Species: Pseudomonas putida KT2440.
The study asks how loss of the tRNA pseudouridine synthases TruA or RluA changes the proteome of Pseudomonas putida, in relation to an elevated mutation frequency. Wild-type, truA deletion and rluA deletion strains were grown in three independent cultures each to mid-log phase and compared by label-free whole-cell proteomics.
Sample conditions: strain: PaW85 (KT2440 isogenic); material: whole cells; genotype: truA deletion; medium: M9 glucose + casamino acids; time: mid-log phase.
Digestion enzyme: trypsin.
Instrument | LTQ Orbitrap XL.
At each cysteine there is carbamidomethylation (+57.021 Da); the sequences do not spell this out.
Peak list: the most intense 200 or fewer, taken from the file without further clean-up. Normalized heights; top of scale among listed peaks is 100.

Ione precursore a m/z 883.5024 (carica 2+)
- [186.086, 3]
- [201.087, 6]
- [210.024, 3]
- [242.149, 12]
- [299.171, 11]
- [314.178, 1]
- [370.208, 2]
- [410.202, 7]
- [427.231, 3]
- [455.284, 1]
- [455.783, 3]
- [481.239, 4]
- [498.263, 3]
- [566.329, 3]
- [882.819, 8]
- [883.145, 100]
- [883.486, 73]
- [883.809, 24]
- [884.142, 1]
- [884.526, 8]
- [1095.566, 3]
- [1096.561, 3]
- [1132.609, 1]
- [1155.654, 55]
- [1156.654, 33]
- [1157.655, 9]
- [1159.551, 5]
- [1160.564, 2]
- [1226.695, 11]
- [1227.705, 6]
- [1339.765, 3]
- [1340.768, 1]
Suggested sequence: LQGQLAPGAQVIAGAMIK
Confidence: 90%
Chemical formula: C78H136N22O22S | Precursor error: -1.0 ppm | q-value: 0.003 | Source protein: Ribosomal RNA large subunit methyltransferase G (rlmG, Q88E20) | Measured neutral mass: 1764.990 Da | Stretches of unproven order: L1-Q2, P7-K18
Explained peaks: 1155.65 = y12, 1226.70 = y13, 1339.77 = y14, 242.15 = b2, 299.17 = b3, 427.23 = b4, 410.20 = b4-NH3, 186.09 = int(QG), 370.21 = int(GQLA), 566.33 = int(PGAQVI), 1156.65 = y12 M+1, 1157.66 = y12 M+2, 1227.71 = y13 M+1, 1340.77 = y14 M+1